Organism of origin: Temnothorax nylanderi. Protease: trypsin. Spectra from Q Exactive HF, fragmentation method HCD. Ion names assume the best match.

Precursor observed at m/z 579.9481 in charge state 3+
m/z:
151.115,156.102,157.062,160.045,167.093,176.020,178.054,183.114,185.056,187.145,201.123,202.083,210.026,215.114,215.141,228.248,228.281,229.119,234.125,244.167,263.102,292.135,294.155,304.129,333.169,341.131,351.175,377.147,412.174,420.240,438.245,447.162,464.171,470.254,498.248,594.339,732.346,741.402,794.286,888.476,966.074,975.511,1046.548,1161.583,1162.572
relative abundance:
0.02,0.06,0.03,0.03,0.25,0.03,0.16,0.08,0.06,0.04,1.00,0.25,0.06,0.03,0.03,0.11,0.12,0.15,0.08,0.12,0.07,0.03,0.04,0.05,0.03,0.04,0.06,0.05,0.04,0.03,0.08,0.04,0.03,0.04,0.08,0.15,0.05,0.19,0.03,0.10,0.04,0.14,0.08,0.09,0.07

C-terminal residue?
Lysine, i.e. K.

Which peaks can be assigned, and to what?
- a2+, 201.123
- internal SN, 202.083
- y6+, 741.402
- y5+, 594.339
- b2+, 229.119
- y8+, 975.511
- y2+, 244.167
- y7+, 888.476
- y10+, 1161.583
- internal FGVH[Carbamidomethyl], 498.248
- y3+, 438.245
- y9+, 1046.548
- internal FD, 263.102
- internal NFD, 377.147
- internal VH[Carbamidomethyl], 294.155
- y3-H2O+, 420.240

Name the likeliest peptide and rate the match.
DLSNFDASFFGVH[Carbamidomethyl]PK
ID confidence: fairly confident, 90%

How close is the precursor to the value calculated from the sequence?
That is an error of +3.8 ppm, since the calculated m/z is 579.9459.

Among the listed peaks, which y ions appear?
y2, y3, y5, y6, y7, y8, y9 and y10.

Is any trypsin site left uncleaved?
Missed sites: 0.